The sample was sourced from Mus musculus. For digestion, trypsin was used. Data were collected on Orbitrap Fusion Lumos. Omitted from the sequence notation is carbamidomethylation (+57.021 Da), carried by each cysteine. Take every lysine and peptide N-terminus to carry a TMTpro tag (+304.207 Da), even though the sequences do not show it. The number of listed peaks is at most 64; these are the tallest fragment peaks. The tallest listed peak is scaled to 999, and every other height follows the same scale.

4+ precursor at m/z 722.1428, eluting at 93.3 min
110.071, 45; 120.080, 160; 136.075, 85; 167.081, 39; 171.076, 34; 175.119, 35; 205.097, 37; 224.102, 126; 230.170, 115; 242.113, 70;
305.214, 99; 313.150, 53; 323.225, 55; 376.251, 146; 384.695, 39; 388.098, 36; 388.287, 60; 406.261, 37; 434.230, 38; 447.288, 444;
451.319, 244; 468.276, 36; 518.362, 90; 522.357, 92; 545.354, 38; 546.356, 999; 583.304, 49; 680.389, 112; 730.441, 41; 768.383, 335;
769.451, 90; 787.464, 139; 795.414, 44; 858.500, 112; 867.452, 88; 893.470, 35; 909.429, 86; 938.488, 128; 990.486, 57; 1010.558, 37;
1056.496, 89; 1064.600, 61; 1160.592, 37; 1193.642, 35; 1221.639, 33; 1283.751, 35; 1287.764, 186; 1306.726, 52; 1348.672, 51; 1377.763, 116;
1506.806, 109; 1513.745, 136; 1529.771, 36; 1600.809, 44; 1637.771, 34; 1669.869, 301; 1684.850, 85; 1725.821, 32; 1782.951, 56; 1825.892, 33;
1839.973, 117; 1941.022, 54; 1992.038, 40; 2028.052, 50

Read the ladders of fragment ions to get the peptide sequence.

The precursor ion (m/z 722.1428, charge 4+) has a neutral mass of 2884.542 Da.

y series (read from the C-terminus; start 19.018, water plus a proton):
y1 451.319: +432.301 = K(+304.21)
y3 680.389: +229.070 = a gap, perhaps D + N
y4 795.414: +115.025 = D
y6 1064.600: +269.186 = a gap, perhaps L/I + R
y7 1193.642: +129.042 = E
y8 1306.726: +113.084 = L/I
y9 1377.763: +71.037 = A
y10 1506.806: +129.043 = E
y11 1669.869: +163.063 = Y
y12 1782.951: +113.082 = L/I
y13 1839.973: +57.022 = G
y14 1941.022: +101.049 = T
y15 2028.052: +87.030 = S
From the last y ion to the intact peptide (MH+): 857.50 = residues left unassigned

From a start of one proton (1.007), the b ions read from the N-terminal end:
b1 376.251: +375.244 = A with the terminal +304.21
b2 447.288: +71.037 = A
b3 546.356: +99.068 = V
b5 730.441: +184.085 = a gap, perhaps P + S
b6 787.464: +57.023 = G
b7 858.500: +71.036 = A

These singly charged ions give only part of the sequence: AAV(184.085 Da)GASTGLYEALE(269.186 Da)D(229.070 Da)K. Any L could be I.

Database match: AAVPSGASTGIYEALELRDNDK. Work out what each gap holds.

184.085: PS, 184.085 by calculation
269.186: LR, 269.185 by calculation
229.070: ND, 229.070 by calculation
Its calculated mass is 2884.543 Da, and the precursor gives 2884.542.

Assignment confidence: 99%
Identified fragments:
mz,ion
451.319,y1+
680.389,y3+
795.414,y4+
1064.600,y6+
1193.642,y7+
1306.726,y8+
1377.763,y9+
1506.806,y10+
1669.869,y11+
1782.951,y12+
1839.973,y13+
1941.022,y14+
2028.052,y15+
376.251,b1+
447.288,b2+
546.356,b3+
730.441,b5+
787.464,b6+
858.500,b7+
769.451,b6-H2O+
518.362,a3+
224.102,internal PSG-H2O
242.113,internal PSG
313.150,internal PSGA
136.075,Y immonium
305.214,tag ion